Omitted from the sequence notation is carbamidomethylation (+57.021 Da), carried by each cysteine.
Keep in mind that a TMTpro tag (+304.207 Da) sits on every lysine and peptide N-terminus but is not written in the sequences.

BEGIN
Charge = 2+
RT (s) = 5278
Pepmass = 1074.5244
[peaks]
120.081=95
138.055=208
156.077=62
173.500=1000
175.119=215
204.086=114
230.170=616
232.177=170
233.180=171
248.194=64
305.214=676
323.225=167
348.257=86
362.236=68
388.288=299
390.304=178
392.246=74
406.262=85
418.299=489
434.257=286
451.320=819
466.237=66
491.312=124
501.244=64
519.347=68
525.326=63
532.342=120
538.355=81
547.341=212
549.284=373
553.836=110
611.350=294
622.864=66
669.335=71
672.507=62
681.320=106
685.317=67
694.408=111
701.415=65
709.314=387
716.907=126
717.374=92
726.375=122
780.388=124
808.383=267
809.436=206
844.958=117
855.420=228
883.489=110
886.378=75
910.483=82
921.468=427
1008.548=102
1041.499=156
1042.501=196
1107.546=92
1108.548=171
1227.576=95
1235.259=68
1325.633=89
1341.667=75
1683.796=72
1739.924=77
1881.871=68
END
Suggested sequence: EDCVLWWEDCK
Assignment confidence: confident
Modifications: only the fixed ones | Theoretical neutral mass: 2147.0313 Da | Bond coverage: 10 of 10 | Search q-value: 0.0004 | From protein: Folate receptor 1 (Adult), isoform CRA_b (Folr1, A6I6X2) | Protein positions: 135-145 | Protein's organism: Rattus norvegicus | Measured neutral mass: 2147.034 Da
Peak identities:
intact tag: 305.214
a1: 406.262
b1: 434.257
y1: 451.320
b2: 549.284
y2: 611.350
a3: 681.320
b3: 709.314
y3: 726.375
a4: 780.388
b4: 808.383
y4: 855.420
b5: 921.468
y5: 1041.499
y5 isotope: 1042.501
b6: 1107.546
y6: 1227.576

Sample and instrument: The specimen is from Rattus norvegicus. Sample conditions: material: whole brain. Digest: trypsin. MS2 spectra: HCD, acquired on Orbitrap Fusion.